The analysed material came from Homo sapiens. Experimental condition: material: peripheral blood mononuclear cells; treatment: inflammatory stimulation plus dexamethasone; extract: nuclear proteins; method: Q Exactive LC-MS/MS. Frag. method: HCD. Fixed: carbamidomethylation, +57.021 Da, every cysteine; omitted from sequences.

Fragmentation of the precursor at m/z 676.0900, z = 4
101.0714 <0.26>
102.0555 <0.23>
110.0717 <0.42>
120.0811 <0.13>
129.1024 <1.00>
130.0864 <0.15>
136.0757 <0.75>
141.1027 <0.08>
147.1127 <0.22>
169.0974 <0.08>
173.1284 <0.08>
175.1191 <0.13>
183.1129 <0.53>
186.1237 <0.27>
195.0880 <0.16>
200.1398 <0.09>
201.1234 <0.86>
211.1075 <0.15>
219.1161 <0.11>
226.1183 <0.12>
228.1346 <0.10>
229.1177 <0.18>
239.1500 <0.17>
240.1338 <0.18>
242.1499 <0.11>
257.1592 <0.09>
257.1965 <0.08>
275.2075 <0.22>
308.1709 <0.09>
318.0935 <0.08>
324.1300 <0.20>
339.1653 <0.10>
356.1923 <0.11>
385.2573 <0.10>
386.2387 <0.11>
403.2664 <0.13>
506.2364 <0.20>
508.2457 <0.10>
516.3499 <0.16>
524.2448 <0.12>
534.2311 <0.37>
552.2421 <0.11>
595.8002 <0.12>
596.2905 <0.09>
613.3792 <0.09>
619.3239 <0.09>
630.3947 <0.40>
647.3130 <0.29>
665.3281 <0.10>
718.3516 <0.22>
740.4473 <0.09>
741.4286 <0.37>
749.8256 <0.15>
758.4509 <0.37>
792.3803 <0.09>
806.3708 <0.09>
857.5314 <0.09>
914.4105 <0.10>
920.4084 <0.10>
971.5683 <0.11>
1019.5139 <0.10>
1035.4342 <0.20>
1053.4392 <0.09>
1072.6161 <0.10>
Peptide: EVEGHLASDDYGKDLTNVQNLQKK 99%
Formula: C115H185N33O42; Monoisotopic mass: 2700.3355 Da; Explained intensity: 79%; Backbone bonds with an ion: 13 of 23; Source protein: Spectrin alpha chain, non-erythrocytic 1 (SPTAN1, Q13813); Stretches of unproven order: E1-V2, E3-H5, A7-D10, Y11-L15
Peak labels: {"147.1127": "y1+", "275.2075": "y2+", "403.2664": "y3+", "516.3499": "y4+", "630.3947": "y5+", "758.4509": "y6+", "857.5314": "y7+", "971.5683": "y8+", "1072.6161": "y9+", "229.1177": "b2+", "552.2421": "b5+", "665.3281": "b6+", "1053.4392": "b10+", "129.1024": "y1-H2O+", "130.0864": "y1-NH3+", "257.1965": "y2-H2O+", "385.2573": "y3-H2O+", "386.2387": "y3-NH3+", "741.4286": "y6-NH3+", "211.1075": "b2-H2O+", "534.2311": "b5-H2O+", "647.3130": "b6-H2O+", "718.3516": "b7-H2O+", "920.4084": "b9-H2O+", "1035.4342": "b10-H2O+", "749.8256": "b14-H2O++", "806.3708": "b15-H2O++", "914.4105": "b17-NH3++", "102.0555": "a1+", "201.1234": "a2+", "524.2448": "a5+", "186.1237": "GK internal", "195.0880": "GH internal", "200.1398": "VQ-CO internal", "228.1346": "VQ internal", "242.1499": "LQ internal", "257.1592": "QK internal", "308.1709": "GHL internal", "318.0935": "SDD internal", "324.1300": "EGH internal", "356.1923": "QNL internal", "101.0714": "Q immonium", "110.0717": "H immonium", "136.0757": "Y immonium"}